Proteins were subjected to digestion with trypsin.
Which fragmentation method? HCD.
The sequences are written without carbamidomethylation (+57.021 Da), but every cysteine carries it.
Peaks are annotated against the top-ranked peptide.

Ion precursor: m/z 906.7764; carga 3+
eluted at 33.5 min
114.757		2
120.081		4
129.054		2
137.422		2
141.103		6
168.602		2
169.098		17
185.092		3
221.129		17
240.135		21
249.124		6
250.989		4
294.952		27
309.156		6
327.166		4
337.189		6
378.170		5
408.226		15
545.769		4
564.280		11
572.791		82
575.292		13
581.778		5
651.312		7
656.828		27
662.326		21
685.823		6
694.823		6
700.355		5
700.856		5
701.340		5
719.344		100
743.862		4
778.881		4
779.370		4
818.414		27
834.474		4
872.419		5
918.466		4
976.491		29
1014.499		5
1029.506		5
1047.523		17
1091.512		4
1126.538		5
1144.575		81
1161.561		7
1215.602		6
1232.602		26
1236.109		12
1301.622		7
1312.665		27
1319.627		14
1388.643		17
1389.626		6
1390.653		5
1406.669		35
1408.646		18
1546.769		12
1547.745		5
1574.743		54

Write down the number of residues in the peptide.
29 residues.

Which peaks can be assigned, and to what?
* 575.292 = y6
* 662.326 = y7 +S
* 719.344 = y8 +G
* 818.414 = y9 +V
* 976.491 = y11 +AS
* 1047.523 = y12 +A
* 1144.575 = y13 +P
* 572.791 = y13²⁺
* 1215.602 = y14 +A
* 1312.665 = y15 +P
* 656.828 = y15²⁺
* 700.355 = y16²⁺ +S
* 743.862 = y17²⁺ +S
* 872.419 = y20²⁺ +DAA
* 1014.499 = y23²⁺ +ARG
* 249.124 = b2 +TF
* 378.170 = b3 +E
* 918.466 = b8
* 545.769 = b10²⁺ +GD
* 1161.561 = b11 +A
* 1232.602 = b12 +A
* 1319.627 = b13 +S
* 1406.669 = b14 +S
* 1574.743 = b16 +PA
* 701.340 = y8-H2O
* 1029.506 = y12-H2O
* 564.280 = y13-NH3²⁺
* 1301.622 = b13-H2O
* 651.312 = b13-H2O²⁺
* 1388.643 = b14-H2O
* 1389.626 = b14-NH3
* 694.823 = b14-H2O²⁺
* 778.881 = b16-H2O²⁺
* 221.129 = a2
* 141.103 = int(PA-CO)
* 169.098 = int(PA)
* 185.092 = int(SP)
* 240.135 = int(APA)
* 327.166 = int(PAAS)
* 337.189 = int(PAPA)
* 408.226 = int(PAPAA)
* 120.081 = imm F
* 700.856 = y16²⁺ M+1

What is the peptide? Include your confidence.
  TFEEALARGDAASSPAPAASVGSSQGGAR (confidence 99%)

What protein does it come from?
Chromosome transmission fidelity protein 18 homolog (CHTF18, Q8WVB6), residues 51 to 79.

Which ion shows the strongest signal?
The ion y8 gives the peak at m/z 719.344; it corresponds to the last 8 residues (GSSQGGAR), charge 1+.